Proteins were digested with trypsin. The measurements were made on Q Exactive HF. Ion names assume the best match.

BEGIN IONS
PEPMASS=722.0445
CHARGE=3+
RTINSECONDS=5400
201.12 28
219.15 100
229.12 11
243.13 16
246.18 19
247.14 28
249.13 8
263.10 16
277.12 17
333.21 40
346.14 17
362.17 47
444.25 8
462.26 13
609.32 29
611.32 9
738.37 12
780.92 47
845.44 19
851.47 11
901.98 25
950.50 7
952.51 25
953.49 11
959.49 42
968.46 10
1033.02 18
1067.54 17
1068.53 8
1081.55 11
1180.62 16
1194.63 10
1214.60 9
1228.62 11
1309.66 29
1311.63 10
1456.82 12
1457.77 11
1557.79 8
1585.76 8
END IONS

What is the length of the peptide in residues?
Its length is 18 residues.

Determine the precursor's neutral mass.
With 1.00728 as the proton mass, (m/z − 1.00728) × 3 = 2163.112 Da.

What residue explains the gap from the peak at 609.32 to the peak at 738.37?
The spacing of 129.05 matches glutamate (E), whose residue mass is 129.04.

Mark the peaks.
246.18 -> y(2) +VK, 333.21 -> y(3) +S, 462.26 -> y(4) +E, 609.32 -> y(5) +F, 738.37 -> y(6) +E, 780.92 -> y(13)(2+), 845.44 -> y(14)(2+) +E, 901.98 -> y(15)(2+) +I, 959.49 -> y(16)(2+) +D, 1033.02 -> y(17)(2+) +F, 247.14 -> b(2) +VF, 362.17 -> b(3) +D, 1214.60 -> b(10), 444.25 -> y(4)-18, 950.50 -> y(16)-18(2+), 952.51 -> b(8)-18, 1067.54 -> b(9)-18, 1068.53 -> b(9)-17, 219.15 -> a(2), 201.12 -> int DI-28, 229.12 -> int DI, 243.13 -> int IE, 249.13 -> int EF-28, 263.10 -> int FD, 277.12 -> int EF, 611.32 -> int PIRDE

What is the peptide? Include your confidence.
1. VFDIEPIRDEVLEFESVK [0.99]

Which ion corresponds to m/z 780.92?
m/z 780.92 = y(13)(2+); the last 13 residues (PIRDEVLEFESVK), charge 2+.

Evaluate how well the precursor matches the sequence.
+0.8 ppm, based on a calculated m/z of 722.0439.